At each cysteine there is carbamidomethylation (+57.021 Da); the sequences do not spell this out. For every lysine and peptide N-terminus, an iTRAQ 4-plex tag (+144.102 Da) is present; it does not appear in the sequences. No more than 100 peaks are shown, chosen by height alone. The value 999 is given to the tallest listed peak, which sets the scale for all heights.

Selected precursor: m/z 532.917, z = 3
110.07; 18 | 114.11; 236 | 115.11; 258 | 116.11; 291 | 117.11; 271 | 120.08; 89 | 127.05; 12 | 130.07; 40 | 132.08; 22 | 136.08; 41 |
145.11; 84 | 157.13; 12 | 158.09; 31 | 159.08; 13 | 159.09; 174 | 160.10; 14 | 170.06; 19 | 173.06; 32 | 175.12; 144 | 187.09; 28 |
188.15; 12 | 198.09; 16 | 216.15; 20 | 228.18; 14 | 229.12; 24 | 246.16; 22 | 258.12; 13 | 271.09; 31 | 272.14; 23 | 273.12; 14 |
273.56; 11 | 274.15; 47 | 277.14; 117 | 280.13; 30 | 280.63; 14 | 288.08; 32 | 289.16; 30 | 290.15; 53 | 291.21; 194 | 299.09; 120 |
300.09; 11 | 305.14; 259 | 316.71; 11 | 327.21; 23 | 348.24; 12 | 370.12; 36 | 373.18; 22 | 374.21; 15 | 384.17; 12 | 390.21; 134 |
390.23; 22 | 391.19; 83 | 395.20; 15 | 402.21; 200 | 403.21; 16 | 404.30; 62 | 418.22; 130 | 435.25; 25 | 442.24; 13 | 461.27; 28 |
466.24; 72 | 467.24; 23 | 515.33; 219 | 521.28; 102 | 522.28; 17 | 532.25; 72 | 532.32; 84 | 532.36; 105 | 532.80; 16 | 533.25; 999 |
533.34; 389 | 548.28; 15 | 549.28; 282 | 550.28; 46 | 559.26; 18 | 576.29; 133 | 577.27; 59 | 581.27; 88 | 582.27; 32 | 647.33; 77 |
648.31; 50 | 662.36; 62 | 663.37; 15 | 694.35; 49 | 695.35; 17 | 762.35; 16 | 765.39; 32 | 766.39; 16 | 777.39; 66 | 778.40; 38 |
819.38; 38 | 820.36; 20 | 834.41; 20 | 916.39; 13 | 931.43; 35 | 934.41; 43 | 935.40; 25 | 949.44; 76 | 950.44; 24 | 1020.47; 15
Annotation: tag reporter = 114.11, tag reporter = 115.11, tag reporter = 116.11, tag reporter = 117.11, imm(F) = 120.08, cleaved tag = 145.11, y(1)-NH3 = 158.09, imm(W) = 159.09, imm(W) isotope = 160.10, int. DG = 173.06, y(1) = 175.12, int. LD = 229.12, a(1) = 246.16, int. AW = 258.12, y(2)-NH3 = 272.14, b(1) = 274.15, y(4)-NH3(2+) = 280.13, int. DGD = 288.08, y(2) = 289.16, y(3)-NH3 = 373.18, a(2) = 374.21, y(3) = 390.21, b(2) = 402.21, b(2) isotope = 403.21, a(3) = 521.28, a(3) isotope = 522.28, b(3) = 549.28, b(3) isotope = 550.28, y(4)-NH3 = 559.26, y(4) = 576.29, y(5) = 647.33, b(4) = 662.36, b(4) isotope = 663.37, y(6) = 762.35, b(5) = 777.39, y(7) = 819.38, b(6) = 834.41, y(8)-H2O = 916.39, b(7)-H2O = 931.43, y(8) = 934.41, b(7) = 949.44, b(7) isotope = 950.44, b(8) = 1020.47
Assignment: EQFLDGDAWTNR at M+1
Probability: 0.90
Mods: only the fixed ones | Theoretical neutral mass: 1594.7498 Da | Share of listed intensity explained: 46% | Source protein: Calreticulin (Calr, P14211) | Species: Mus musculus | Residues the ladder does not order: none

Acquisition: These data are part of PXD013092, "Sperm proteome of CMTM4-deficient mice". Taxonomy: Mus musculus. Sample conditions: material: sperm; itraq mix: Cmtm4 knockout and wild type. enzyme=trypsin. Data were collected on Q Exactive.